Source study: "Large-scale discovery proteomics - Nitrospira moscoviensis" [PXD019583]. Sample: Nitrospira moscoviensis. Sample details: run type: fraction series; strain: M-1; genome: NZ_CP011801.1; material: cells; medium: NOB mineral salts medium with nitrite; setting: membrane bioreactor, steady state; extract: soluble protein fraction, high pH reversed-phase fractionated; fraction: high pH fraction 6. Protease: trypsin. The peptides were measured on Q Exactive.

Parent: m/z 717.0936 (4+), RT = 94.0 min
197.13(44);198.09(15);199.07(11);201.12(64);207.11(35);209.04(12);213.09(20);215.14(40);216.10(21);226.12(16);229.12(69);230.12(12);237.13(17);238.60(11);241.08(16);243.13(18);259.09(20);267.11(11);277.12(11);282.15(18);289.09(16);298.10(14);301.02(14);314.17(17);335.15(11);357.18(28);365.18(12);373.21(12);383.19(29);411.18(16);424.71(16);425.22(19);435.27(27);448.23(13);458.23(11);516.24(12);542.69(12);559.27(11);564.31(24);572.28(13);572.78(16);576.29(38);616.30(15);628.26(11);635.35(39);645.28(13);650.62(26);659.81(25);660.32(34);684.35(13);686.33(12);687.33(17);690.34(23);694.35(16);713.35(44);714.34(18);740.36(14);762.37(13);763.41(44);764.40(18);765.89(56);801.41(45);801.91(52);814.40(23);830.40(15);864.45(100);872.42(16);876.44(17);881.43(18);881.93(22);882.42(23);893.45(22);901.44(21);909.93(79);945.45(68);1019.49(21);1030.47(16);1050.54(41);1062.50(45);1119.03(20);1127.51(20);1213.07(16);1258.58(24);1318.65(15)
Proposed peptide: ALEEGLESFAGC[Carbamidomethyl]AVISSHDRWFLDR (90%)
Chemical formula: C126H189N35O40S; Error: -3.4 ppm; Intensity explained: 24%; From protein: Energy-dependent translational throttle protein EttA (yjjK, A0A0K2GK24); Organism: Nitrospira moscoviensis; Order not fixed by the main ion series: A1-E3, E4-E7, S8-F9, V14-I15, H18-R25
Assignments: int. AGC[Carbamidomethyl] at 289.09 | b3 at 314.17 | y8++ at 572.78 | y9++ at 616.30 | y10++ at 659.81 | y12++ at 765.89 | y13++ at 801.41 | y13++ iso1 at 801.91 | y14-H2O++ at 872.42 | y14++ at 881.43 | y14++ iso1 at 881.93 | y15++ at 909.93 | y16++ at 945.45 | y18++ at 1062.50